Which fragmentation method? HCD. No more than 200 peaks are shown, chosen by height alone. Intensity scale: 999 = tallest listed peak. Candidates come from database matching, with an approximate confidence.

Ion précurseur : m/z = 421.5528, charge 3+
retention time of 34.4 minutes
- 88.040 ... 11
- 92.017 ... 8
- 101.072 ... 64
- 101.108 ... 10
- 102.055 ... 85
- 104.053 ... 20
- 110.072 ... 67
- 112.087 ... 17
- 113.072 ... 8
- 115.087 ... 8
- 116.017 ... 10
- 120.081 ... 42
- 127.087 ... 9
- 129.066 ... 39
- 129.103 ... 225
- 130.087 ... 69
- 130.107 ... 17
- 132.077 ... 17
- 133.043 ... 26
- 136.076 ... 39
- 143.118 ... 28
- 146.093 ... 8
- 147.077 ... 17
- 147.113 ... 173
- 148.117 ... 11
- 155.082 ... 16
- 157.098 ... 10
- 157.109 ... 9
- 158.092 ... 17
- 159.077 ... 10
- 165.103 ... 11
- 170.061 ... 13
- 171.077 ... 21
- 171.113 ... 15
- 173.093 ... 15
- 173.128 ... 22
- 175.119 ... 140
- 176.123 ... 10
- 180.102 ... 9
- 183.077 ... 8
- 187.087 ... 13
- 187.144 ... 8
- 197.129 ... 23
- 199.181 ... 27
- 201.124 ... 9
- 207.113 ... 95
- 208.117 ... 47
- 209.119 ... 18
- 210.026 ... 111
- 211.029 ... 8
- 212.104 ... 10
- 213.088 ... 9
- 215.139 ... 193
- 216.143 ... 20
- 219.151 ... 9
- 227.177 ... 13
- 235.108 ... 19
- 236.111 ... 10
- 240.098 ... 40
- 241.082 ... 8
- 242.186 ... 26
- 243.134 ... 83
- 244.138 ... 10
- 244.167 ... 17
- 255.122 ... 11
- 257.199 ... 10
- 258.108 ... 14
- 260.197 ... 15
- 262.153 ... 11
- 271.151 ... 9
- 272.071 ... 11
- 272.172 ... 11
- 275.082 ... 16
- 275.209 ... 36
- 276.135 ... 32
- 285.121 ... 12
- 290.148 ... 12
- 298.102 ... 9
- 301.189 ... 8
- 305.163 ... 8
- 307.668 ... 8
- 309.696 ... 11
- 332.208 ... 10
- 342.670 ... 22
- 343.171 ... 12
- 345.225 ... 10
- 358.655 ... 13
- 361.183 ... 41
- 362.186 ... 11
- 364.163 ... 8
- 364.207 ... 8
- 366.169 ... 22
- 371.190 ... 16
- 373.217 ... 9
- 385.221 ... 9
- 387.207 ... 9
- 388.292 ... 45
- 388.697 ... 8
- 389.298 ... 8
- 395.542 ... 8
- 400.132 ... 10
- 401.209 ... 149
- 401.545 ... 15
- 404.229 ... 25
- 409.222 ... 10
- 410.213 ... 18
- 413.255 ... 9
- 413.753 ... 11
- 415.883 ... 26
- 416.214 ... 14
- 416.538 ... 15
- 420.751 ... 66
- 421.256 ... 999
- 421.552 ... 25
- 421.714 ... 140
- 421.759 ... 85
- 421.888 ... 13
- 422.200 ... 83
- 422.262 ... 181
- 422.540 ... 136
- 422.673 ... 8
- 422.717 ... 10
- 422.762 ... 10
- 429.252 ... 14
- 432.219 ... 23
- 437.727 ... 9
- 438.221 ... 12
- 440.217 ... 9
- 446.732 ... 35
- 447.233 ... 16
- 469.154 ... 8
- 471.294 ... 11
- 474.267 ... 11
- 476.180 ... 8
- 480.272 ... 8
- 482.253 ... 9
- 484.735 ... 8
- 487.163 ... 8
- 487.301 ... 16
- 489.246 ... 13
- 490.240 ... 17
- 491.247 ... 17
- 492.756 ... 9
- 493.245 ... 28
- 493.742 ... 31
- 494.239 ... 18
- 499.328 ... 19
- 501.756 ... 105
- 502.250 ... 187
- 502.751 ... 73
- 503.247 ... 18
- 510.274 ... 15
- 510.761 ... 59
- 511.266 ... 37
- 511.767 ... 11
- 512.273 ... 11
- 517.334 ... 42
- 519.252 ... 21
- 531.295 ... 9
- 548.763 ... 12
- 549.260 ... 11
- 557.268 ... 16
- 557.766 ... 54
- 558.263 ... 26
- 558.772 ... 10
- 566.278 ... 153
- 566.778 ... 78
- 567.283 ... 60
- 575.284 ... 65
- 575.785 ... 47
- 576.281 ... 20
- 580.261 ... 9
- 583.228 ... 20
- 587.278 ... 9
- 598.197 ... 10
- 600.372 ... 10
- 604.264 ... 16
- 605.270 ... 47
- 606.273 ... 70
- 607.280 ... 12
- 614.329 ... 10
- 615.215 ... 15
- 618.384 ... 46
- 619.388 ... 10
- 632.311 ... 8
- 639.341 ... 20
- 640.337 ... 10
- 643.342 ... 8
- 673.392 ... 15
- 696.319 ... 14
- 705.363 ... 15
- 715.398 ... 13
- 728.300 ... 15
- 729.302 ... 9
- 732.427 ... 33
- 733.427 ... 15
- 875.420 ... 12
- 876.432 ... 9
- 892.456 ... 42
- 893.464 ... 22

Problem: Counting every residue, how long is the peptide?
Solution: Its length is 10 residues.

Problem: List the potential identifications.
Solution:
1. LEQC(+57.02)NTELKK: 99%

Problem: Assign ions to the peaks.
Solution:
147.113 y1 +K
275.209 y2 +K
388.292 y3 +L
517.334 y4 +E
618.384 y5 +T
309.696 y5++
732.427 y6 +N
892.456 y7 +C(+57.02)
446.732 y7++
510.761 y8++ +Q
575.284 y9++ +E
243.134 b2 +LE
371.190 b3 +Q
129.103 y1-H2O
130.087 y1-NH3
257.199 y2-H2O
499.328 y4-H2O
600.372 y5-H2O
715.398 y6-NH3
437.727 y7-H2O++
438.221 y7-NH3++
501.756 y8-H2O++
502.250 y8-NH3++
566.278 y9-H2O++
728.300 b6-H2O
215.139 a2
421.552 precursor+++
101.072 immonium Q
101.108 immonium K
102.055 immonium E
133.043 immonium C(cam)
130.107 y1-H2O M+1
148.117 y1 M+1
216.143 a2 M+1
244.138 b2 M+1
389.298 y3 M+1
421.888 precursor+++ M+1
447.233 y7++ M+1
502.751 y8-NH3++ M+1
511.266 y8++ M+1
511.767 y8++ M+2
512.273 y8++ M+3
566.778 y9-H2O++ M+1
567.283 y9-H2O++ M+2
575.785 y9++ M+1
576.281 y9++ M+2
619.388 y5 M+1
729.302 b6-H2O M+1
733.427 y6 M+1
893.464 y7 M+1